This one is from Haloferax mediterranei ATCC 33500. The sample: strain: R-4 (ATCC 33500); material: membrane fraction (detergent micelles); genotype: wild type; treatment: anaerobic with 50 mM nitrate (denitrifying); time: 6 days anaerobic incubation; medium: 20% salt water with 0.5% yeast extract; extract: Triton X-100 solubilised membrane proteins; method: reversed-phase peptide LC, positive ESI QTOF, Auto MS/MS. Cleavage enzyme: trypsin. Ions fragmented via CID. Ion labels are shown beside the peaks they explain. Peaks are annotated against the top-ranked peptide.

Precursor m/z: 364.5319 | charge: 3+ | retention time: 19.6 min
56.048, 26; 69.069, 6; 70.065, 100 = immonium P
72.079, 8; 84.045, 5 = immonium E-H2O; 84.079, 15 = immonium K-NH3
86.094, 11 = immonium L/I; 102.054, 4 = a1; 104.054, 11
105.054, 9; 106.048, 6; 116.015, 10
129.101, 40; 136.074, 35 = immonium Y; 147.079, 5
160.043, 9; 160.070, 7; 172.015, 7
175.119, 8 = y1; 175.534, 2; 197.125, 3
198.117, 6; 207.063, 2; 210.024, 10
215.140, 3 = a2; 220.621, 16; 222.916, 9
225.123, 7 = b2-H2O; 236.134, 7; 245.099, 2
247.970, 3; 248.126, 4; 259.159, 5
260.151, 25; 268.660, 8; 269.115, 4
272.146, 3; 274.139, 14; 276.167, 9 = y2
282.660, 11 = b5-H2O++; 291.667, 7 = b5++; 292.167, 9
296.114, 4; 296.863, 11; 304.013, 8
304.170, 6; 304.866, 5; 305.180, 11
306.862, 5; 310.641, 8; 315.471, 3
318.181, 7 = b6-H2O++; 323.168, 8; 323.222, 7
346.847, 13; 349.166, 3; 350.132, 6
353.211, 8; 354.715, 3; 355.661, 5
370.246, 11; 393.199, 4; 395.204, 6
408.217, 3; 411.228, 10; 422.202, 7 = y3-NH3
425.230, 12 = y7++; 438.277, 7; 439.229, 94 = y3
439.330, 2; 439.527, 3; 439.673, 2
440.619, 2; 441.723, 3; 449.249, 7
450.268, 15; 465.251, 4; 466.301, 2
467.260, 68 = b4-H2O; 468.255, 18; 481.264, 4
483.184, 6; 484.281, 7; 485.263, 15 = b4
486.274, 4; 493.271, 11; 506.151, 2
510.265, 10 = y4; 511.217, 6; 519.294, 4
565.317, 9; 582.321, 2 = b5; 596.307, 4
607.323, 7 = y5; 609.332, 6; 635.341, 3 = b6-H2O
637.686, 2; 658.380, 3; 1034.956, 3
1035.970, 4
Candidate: EIKNPAYTR [confident]
PTMs: none | Monoisotopic mass: 1090.5771 Da | Intensity explained: 44% | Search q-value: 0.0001 | Taxon: Haloferax mediterranei | Observed mass: 1090.574 Da